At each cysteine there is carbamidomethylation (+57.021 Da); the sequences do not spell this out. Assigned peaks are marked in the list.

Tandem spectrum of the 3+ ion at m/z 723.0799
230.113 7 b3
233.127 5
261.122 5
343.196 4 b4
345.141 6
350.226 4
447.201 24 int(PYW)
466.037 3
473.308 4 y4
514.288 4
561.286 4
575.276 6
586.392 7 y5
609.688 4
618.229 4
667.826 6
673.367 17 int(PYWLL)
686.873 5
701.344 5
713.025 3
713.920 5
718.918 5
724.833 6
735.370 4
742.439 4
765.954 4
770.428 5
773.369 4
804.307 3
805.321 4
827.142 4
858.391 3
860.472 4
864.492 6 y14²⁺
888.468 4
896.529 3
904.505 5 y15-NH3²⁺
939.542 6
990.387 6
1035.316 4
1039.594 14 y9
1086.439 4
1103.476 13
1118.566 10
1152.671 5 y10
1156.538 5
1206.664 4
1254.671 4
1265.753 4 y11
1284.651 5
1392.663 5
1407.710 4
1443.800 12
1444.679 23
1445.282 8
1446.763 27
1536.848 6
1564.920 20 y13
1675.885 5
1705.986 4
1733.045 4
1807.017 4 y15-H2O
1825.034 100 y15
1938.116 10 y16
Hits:
* SAAIPYWLLLTSQHLNVIK	very high
Formula: C103H163N25O26
Precursor mass error: -1.0 ppm
Explained intensity: 45%
Bond coverage: 9 of 18
From protein: Nischarin (Nisch, Q80TM9)
Location: 903-921
Species: Mus musculus
Stretches of unproven order: S1-A3, W7-L8, T11-H14, N16-K19

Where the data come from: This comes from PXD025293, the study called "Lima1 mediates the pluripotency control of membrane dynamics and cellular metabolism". Source species: Mus musculus. Proximity-biotinylated lysates (1 mg) digested with LysC/trypsin; biotinylated peptides enriched with anti-biotin antibody beads; C18 Stage tips; nanoElute C18 90 min gradient; timsTOF Pro positive mode PASEF. The digestion used trypsin. Analysis was carried out on timsTOF Pro. The software merged each recognised isotope cluster into one peak at charge 1.